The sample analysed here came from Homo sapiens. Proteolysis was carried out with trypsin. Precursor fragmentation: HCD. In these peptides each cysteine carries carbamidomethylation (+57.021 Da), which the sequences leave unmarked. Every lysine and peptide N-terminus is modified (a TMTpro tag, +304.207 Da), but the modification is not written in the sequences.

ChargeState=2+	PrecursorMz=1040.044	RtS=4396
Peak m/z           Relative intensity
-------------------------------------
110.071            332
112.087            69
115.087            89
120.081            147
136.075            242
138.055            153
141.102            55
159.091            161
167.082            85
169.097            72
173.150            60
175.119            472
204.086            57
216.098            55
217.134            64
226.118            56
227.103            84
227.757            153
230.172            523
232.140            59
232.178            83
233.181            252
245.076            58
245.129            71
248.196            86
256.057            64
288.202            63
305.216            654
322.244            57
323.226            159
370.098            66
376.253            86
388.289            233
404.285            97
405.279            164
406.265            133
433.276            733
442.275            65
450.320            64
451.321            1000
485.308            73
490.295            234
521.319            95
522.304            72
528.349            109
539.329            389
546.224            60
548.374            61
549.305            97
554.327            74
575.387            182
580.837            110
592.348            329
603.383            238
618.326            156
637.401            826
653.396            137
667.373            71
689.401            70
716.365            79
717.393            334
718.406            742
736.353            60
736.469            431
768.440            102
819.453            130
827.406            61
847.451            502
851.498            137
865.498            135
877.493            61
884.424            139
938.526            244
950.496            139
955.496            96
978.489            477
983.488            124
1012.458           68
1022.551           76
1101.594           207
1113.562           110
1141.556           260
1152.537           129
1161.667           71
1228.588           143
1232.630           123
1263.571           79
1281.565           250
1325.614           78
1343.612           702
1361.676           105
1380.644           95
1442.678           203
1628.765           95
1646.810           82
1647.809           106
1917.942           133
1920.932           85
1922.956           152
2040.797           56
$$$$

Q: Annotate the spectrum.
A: 451.321 y1; 637.401 y2; 736.469 y3; 851.498 y4; 938.526 y5; 1101.594 y6; 1232.630 y7; 1361.676 y8; 1646.810 y11; 433.276 b1; 490.295 b2; 603.383 b3; 718.406 b4; 847.451 b5; 978.489 b6; 1141.556 b7; 1228.588 b8; 1343.612 b9; 1442.678 b10; 1628.765 b11; 1325.614 b9-H2O; 405.279 a1; 575.387 a3; 819.453 a5; 950.496 a6; 1113.562 a7; 245.076 internal DE; 136.075 immonium Y; 159.091 immonium W; 305.216 intact tag; 1647.809 y11 isotope

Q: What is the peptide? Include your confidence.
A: QGLDEMYSDVWK
Reliability: 99%